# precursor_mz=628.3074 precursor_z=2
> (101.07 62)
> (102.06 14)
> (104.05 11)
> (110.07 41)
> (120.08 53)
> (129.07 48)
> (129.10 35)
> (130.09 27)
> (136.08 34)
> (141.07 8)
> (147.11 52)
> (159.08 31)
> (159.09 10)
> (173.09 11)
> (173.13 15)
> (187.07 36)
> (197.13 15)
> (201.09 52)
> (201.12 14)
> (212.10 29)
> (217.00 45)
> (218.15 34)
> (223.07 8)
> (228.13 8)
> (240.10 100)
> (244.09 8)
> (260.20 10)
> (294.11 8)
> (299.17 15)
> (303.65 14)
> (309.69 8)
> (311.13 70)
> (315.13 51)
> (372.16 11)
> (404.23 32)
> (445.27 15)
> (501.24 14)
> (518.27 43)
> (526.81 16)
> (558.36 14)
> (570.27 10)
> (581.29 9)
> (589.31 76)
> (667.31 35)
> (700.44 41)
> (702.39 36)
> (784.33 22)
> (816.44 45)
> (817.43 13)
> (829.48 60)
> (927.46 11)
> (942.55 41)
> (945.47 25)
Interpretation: (pyro)-QQAENLANWAK 99%
PTMs: cyclisation to pyroglutamate on the N-terminus
Theoretical neutral mass: 1254.5993 Da
Intensity explained: 57%
Protein: Single-stranded DNA-binding protein (ssb, Q8DSD8)
Protein's organism: Streptococcus mutans
Order not shown by the fragments: Q1-Q2
Matched peaks: {"imm Q": 101.07, "imm E": 102.06, "y1-H2O+": 129.10, "y1-NH3+": 130.09, "y1+": 147.11, "imm W": 159.09, "internal AE-CO": 173.09, "internal AE": 201.09, "y2-NH3+": 201.12, "a2+": 212.10, "y2+": 218.15, "b2-NH3+": 223.07, "internal NL": 228.13, "b2+": 240.10, "internal EN": 244.09, "b3-NH3+": 294.11, "internal NLA": 299.17, "b3+": 311.13, "y3+": 404.23, "y4-NH3+": 501.24, "y4+": 518.27, "y5+": 589.31, "b6+": 667.31, "y6+": 702.39, "y7+": 816.44, "y8-H2O+": 927.46, "y8+": 945.47}
Probable co-eluting peptide: GEQLEAAINALK, charge 2, m/z 628.85; its peaks: b2+ 187.07, y2+ 260.20, b3+ 315.13, y4+ 445.27, y5+ 558.36, y7+ 700.44, y9+ 942.55

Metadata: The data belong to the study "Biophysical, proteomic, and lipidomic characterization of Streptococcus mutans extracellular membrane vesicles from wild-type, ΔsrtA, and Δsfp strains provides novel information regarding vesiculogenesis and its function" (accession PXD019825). Species sampled: Streptococcus mutans serotype C. The sample: material: cytoplasmic membrane; medium: Terleckyj defined medium; genotype: sfp deletion. Protein digestion was performed with trypsin. The instrument was Q Exactive HF.